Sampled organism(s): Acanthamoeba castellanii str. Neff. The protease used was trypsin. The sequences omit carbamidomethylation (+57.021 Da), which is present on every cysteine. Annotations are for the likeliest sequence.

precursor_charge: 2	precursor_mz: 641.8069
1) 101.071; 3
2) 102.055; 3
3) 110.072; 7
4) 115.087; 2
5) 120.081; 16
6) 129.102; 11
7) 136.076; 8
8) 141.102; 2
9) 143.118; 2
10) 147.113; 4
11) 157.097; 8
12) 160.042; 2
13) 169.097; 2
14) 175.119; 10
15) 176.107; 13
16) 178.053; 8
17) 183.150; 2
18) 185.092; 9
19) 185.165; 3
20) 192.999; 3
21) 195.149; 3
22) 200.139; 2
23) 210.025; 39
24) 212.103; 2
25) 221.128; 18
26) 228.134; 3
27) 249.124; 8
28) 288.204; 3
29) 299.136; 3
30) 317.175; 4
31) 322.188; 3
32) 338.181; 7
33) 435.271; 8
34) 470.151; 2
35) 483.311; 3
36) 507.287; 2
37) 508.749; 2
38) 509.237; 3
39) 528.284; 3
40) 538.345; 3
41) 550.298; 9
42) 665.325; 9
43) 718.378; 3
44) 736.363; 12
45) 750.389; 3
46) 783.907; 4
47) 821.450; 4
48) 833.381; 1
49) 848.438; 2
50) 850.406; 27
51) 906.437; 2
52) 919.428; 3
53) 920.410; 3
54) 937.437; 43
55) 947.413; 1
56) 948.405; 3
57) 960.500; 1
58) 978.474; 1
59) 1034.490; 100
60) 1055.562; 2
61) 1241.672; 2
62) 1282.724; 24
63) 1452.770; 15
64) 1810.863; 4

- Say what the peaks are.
  1034.490 y9 | 937.437 y8 | 850.406 y7 | 221.128 a2 | 120.081 imm F | 736.363 y6 | 175.119 y1 | 550.298 y4 | 665.325 y5 | 185.092 int. PS | 157.097 int. PS-CO | 435.271 y3 | 249.124 b2 | 509.237 y9-NH3++ | 919.428 y8-H2O | 299.136 int. PSN | 920.410 y8-NH3 | 322.188 y2 | 833.381 y7-NH3

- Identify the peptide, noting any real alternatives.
  FTPSNADDIFR
Confidence in the match: 99%
Runners-up: none in contention

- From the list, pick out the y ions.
  y1, y2, y3, y4, y5, y6, y7, y8 and y9.